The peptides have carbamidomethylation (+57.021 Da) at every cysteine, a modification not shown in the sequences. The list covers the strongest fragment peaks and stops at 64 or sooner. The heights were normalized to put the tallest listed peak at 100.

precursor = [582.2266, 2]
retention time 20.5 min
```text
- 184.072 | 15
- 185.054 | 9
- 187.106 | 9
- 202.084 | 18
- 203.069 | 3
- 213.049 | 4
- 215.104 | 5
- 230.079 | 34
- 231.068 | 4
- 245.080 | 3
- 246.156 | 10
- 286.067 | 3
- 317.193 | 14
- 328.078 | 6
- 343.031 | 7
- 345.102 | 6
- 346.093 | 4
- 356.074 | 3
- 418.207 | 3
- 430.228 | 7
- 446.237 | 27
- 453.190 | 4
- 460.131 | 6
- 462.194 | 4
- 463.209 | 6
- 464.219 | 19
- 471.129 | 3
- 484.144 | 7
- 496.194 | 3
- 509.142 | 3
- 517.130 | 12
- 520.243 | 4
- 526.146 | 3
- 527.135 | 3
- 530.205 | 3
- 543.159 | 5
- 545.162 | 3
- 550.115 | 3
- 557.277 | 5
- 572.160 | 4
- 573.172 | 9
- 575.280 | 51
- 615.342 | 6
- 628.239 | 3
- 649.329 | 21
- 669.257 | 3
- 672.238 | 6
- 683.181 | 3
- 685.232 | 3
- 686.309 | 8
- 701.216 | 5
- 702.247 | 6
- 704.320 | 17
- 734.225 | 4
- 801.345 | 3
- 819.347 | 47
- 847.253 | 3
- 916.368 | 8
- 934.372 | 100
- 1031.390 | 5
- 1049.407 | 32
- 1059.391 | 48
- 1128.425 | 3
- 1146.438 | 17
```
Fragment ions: 202.084 is a2, 213.049 is b2-NH3, 230.079 is b2, 246.156 is y2, 317.193 is y3, 328.078 is b3-NH3, 345.102 is b3, 446.237 is y4, 460.131 is b4, 557.277 is y5-H2O, 575.280 is y5, 686.309 is y6-H2O, 704.320 is y6, 801.345 is y7-H2O, 819.347 is y7, 847.253 is b7, 916.368 is y8-H2O, 934.372 is y8, 1031.390 is y9-H2O, 1049.407 is y9
Sequence: NDDDEEEAAR
Est. probability: 0.99
PTMs: none | Monoisotopic mass: 1162.4374 Da | Matched intensity: 57% | Bonds covered: 8 of 9 | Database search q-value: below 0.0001 | Organism: Homo sapiens | Precursor neutral mass: 1162.439 Da | Residues whose order the peaks leave open: A9-R10

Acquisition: The study covers Homo sapiens and Trypanosoma cruzi cruzi. The proteins had been digested by trypsin. The measurements were made on TripleTOF 6600.